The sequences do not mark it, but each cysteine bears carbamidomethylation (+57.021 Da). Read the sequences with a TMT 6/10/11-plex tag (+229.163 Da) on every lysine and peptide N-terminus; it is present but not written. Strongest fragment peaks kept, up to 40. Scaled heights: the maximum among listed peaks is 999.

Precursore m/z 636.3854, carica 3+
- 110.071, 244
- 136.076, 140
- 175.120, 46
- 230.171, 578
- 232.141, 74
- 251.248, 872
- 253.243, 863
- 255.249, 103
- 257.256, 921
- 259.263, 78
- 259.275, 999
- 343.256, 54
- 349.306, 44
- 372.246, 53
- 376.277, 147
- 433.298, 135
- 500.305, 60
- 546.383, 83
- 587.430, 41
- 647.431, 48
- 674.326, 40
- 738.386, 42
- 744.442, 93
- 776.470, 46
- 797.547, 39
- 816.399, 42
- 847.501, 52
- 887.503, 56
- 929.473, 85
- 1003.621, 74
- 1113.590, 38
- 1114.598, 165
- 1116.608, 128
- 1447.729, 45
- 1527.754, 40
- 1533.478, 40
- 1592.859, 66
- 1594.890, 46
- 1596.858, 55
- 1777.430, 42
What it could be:
- KITSDQETLGK 0.90
PTMs: only the fixed ones
Formula: C75[13C]12H150N17[15N]3O26
Calculated monoisotopic mass: 1906.1344 Da
Error: -0.0 ppm
Matched intensity: 18%
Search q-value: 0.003
Organism: Mytilus galloprovincialis
Measured neutral mass: 1906.134 Da
Residues the ladder does not order: I2-D5
Explained peaks: [(230.171, "tag ion"), (376.277, "y1"), (433.298, "y2"), (546.383, "y3"), (587.430, "b1"), (647.431, "y4"), (776.470, "y5"), (887.503, "y6-NH3"), (1003.621, "b5")]

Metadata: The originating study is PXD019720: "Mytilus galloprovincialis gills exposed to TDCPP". The sample under study is from Mytilus galloprovincialis. Recorded for this sample: run type: fraction series; material: gills; mixed conditions: control, solvent control (acetone) and TDCPP 10 µg/L at 7 and 28 days; extract: high pH reversed-phase peptide fraction; fraction: fraction 5. Digestion enzyme: trypsin. For these measurements the instrument was LTQ Orbitrap Elite.